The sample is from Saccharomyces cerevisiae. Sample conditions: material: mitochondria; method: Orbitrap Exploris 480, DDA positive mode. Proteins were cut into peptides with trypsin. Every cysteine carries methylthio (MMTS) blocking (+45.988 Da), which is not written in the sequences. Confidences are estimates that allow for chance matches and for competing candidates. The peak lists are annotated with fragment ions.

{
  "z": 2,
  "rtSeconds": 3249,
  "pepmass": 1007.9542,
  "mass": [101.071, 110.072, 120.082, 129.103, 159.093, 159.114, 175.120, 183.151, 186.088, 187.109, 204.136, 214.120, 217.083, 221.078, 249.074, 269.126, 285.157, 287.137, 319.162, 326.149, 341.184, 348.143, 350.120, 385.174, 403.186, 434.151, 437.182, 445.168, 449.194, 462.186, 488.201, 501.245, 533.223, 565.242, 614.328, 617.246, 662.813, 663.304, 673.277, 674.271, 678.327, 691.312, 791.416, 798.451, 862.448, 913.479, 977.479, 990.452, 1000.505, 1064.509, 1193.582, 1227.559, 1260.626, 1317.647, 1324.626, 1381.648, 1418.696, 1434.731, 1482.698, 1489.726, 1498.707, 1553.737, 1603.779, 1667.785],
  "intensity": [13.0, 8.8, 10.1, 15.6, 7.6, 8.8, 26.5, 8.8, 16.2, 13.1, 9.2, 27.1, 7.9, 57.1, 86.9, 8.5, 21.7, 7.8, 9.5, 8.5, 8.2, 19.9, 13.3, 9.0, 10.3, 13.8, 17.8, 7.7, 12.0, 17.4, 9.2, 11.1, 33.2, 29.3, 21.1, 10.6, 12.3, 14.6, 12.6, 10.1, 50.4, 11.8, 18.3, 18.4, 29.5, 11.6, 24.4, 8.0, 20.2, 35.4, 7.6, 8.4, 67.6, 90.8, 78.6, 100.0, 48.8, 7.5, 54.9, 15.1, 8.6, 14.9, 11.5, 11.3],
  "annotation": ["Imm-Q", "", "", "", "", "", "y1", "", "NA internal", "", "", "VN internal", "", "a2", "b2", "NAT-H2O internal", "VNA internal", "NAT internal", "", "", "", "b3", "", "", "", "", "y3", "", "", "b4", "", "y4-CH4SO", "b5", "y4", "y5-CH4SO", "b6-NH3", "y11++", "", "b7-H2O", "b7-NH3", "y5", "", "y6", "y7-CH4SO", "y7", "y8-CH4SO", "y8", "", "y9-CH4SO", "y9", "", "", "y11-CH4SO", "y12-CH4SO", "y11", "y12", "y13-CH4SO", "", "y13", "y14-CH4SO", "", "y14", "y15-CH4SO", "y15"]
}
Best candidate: CVVNATGPYSDAILQM(ox)DR, 99%
Elemental formula: C83H135N23O29S3
Calculated mass: 2013.8958 Da
Bond coverage: 14 of 17
Species: Saccharomyces cerevisiae
Neutral mass: 2013.894 Da